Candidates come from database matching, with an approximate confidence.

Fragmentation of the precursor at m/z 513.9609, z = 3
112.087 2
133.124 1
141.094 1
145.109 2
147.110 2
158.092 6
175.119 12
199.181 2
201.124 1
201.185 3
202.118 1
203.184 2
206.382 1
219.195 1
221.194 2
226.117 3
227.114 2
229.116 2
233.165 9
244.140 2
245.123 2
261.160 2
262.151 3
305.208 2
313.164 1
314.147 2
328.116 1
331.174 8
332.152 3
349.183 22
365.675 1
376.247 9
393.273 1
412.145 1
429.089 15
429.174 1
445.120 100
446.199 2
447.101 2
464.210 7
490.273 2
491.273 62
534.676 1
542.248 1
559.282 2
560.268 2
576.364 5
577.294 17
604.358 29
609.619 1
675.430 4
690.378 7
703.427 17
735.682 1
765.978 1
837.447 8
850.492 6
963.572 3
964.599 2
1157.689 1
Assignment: (+304.21)-ADLVFIIDSSR
Estimated confidence: firm, 99%
PTMs: an iTRAQ 8-plex tag on the N-terminus
Monoisotopic mass: 1538.8611 Da
Error: -0.2 ppm
Intensity explained: 62%
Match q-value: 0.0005
Residues whose order the peaks leave open: none
Assignments:
y_1 175.12
y_2 262.15
y_3 349.18
y_4 464.21
y_5 577.29
y_6 690.38
y_7 837.45
b_1 376.25
b_2 491.27
b_3 604.36
b_4 703.43
b_5 850.49
b_6 963.57
y_1-NH3 158.09
y_2-H2O 244.14
y_2-NH3 245.12
y_3-H2O 331.17
y_3-NH3 332.15
y_4-H2O 446.20
y_5-H2O 559.28
y_5-NH3 560.27
a_3 576.36
a_4 675.43
int. DL-CO 201.12
int. DL 229.12
int. FI-CO 233.17
int. FI 261.16
immonium R-NH3 112.09
whole tag 305.21

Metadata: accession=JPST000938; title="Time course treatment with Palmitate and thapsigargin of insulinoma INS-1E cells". In terms of species, the sample is from Rattus rattus. Conditions of this sample: material: INS-1E insulinoma cells; strain: INS-1E. The protease used was trypsin. Fragmentation: HCD; instrument: LTQ Orbitrap Velos.